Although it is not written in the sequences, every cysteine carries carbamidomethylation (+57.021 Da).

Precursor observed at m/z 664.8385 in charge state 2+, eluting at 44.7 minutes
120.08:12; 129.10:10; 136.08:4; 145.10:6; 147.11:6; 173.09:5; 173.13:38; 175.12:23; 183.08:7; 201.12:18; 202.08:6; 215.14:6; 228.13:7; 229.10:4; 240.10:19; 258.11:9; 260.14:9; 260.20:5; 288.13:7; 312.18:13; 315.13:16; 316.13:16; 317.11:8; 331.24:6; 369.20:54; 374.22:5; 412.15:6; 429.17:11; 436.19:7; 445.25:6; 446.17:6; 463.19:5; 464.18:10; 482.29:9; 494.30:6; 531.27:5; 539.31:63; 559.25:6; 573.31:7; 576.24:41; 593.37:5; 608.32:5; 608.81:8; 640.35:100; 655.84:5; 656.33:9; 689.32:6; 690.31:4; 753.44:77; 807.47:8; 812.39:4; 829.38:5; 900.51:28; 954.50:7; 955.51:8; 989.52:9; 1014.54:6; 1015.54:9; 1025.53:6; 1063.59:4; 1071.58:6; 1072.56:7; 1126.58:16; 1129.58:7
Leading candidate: (+42.01)-ASGGNFLTGLGHR - very high, 99%
Calculated mass: 1327.6633 Da | Precursor error: -0.6 ppm | Cleavages seen: 11 of 12 | Protein match: Beta-defensin 1 (DEFB1, P60022) | Species: Homo sapiens | Order not fixed by the main ion series: S2-G3
Peaks accounted for: 640.35 y6, 753.44 y7, 539.31 y5, 369.20 y3, 576.24 b6, 900.51 y8, 175.12 y1, 240.10 b3-H2O, 315.13 b4, 316.13 int SGGN, 312.18 y2, 120.08 F immonium, 429.17 b5, 482.29 y4, 258.11 b3, 228.13 int GLG, 183.08 b2-H2O, 1071.58 y10, 689.32 b7, 215.14 int LT, 202.08 int SGG, 1014.54 y9, 412.15 b5-NH3, 173.09 a2, 655.84 precursor-H2O^2, 608.32 y12^2, 829.38 b9-H2O, 229.10 int GGN

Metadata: The origin of the sample is Homo sapiens. Acquired with HCD fragmentation.